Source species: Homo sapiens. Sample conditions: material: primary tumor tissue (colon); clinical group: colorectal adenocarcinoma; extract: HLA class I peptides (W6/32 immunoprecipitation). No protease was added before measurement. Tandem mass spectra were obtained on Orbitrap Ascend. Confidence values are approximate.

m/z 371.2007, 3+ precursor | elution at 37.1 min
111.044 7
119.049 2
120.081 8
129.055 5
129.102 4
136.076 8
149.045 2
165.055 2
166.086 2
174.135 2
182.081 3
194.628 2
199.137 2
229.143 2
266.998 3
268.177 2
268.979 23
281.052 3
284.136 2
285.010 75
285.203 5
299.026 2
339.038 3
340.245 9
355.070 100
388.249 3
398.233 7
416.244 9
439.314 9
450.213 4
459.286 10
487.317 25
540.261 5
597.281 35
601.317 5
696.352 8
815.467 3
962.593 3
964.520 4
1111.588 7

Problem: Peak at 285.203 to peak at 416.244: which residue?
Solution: The difference is 131.041, which corresponds to methionine (M), residue mass 131.040.

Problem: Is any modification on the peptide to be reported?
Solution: None.

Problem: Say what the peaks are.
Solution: 597.281 (y5) | 416.244 (b3) | 696.352 (y6) | 120.081 (immonium F) | 398.233 (b3-H2O) | 1111.588 (precursor) | 285.203 (b2) | 540.261 (y4) | 815.467 (b7) | 388.249 (a3) | 166.086 (y1) | 268.177 (b2-NH3)

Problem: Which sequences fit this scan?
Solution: RKMVGSRMF [very strong, 99%]

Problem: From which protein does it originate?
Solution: Large ribosomal subunit protein mL51 (MRPL51, Q4U2R6), residues 95 to 103.